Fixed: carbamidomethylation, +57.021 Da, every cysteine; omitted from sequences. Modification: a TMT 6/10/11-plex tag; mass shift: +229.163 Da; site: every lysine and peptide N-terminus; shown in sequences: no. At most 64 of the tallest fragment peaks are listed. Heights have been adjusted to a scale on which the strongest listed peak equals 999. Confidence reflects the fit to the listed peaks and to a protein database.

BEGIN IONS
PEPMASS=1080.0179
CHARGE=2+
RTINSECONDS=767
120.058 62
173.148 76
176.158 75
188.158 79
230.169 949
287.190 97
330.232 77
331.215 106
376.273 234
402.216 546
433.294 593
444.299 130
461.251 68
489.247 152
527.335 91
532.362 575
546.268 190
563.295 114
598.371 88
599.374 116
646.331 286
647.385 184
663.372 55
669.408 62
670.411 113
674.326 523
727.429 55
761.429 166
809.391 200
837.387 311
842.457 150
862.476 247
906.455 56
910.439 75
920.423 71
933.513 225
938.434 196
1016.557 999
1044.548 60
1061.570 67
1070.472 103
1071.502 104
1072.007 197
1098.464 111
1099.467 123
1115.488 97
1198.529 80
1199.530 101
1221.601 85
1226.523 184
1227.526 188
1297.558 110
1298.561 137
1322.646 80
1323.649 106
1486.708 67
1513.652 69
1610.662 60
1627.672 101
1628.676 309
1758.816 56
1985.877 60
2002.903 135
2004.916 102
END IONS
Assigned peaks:
y1 +K 376.273
y2 +G 433.294
y3 +V 532.362
y4 +D 647.385
y5 +N 761.429
y6 +T 862.476
y7 +A 933.513
y8 +Q 1061.570
y9 +C 1221.601
y10 +T 1322.646
b1 +G 287.190
b2 +D 402.216
b3 +S 489.247
b4 +G 546.268
b5 +Q 674.326
b6 +Y 837.387
b7 +T 938.434
b8 +C 1098.464
b9 +Q 1226.523
b10 +A 1297.558
b13 +TND 1627.672
y8-NH3 1044.548
b7-H2O 920.423
a3 461.251
a5 646.331
a6 809.391
a7 910.439
a8 1070.472
a9 1198.529
prec-NH3++ 1071.502
cleaved tag 230.169
prec-NH3++ 13C 1072.007
b8 13C 1099.467
a9 13C 1199.530
b9 13C 1227.526
b10 13C 1298.561
y10 13C 1323.649
Possible identities:
* GDSGQYTCQATNDVGK (almost certain)
Molecular formula: C83[13C]8H145N23[15N]2O33S
Calculated mass: 2158.0366 Da
Intensity explained: 69%
Cleavages seen: 15 of 15
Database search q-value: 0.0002
Order taken from the database: none

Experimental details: Proteolysis was carried out with trypsin. Peptide fragmentation: HCD.